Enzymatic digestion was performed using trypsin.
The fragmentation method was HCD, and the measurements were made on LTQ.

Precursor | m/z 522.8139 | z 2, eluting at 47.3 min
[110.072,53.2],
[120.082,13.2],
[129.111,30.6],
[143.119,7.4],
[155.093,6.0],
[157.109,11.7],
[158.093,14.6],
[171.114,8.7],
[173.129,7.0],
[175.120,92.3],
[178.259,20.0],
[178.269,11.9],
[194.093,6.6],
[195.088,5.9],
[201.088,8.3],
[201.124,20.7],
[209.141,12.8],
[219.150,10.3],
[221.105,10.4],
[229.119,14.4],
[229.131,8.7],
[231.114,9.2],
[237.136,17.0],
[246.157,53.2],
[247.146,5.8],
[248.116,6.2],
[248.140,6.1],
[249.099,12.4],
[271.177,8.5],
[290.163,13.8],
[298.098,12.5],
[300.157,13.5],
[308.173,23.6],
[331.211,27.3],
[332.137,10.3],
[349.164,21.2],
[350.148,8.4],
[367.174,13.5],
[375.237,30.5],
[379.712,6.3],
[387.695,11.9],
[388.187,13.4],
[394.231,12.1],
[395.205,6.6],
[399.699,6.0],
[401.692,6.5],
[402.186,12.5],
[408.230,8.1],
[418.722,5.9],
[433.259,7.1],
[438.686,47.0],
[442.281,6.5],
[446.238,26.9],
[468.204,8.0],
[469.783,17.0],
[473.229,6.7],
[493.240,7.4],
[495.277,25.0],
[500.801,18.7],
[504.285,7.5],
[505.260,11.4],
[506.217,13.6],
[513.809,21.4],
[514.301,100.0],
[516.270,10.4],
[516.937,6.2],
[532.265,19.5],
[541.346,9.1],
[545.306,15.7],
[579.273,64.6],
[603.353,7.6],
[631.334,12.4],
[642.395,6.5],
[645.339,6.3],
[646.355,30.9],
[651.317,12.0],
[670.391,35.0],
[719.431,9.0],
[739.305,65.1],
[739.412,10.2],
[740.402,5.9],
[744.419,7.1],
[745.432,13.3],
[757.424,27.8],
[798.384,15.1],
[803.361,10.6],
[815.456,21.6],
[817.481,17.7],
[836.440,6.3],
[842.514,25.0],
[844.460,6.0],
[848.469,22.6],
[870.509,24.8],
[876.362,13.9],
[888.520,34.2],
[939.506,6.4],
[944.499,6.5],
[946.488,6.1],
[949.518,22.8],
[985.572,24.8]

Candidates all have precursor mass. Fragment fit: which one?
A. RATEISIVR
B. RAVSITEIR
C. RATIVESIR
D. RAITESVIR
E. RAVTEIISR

RATIVESIR (C). Matched b and y ions stand at 4 for A, 5 for B, 12 for C, 7 for D and 6 for E.

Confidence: near certain, 99%
Labelled peaks:
157.109	y1-H2O
158.093	y1-NH3
175.120	y1
271.177	b5 2+
375.237	y3
442.281	b4
504.285	y4
513.809	precursor-H2O 2+
514.301	precursor-NH3 2+
541.346	b5
603.353	y5
642.395	a6
670.391	b6
739.412	b7-H2O
740.402	b7-NH3
757.424	b7
817.481	y7
842.514	a8
870.509	b8
888.520	y8
Another precursor seems to contribute: VEALVHGYR [z=2] - b2 229.119, b3 300.157, y3 395.205, y4 532.265, y5 631.334, y6 744.419, y7 815.456, y8 944.499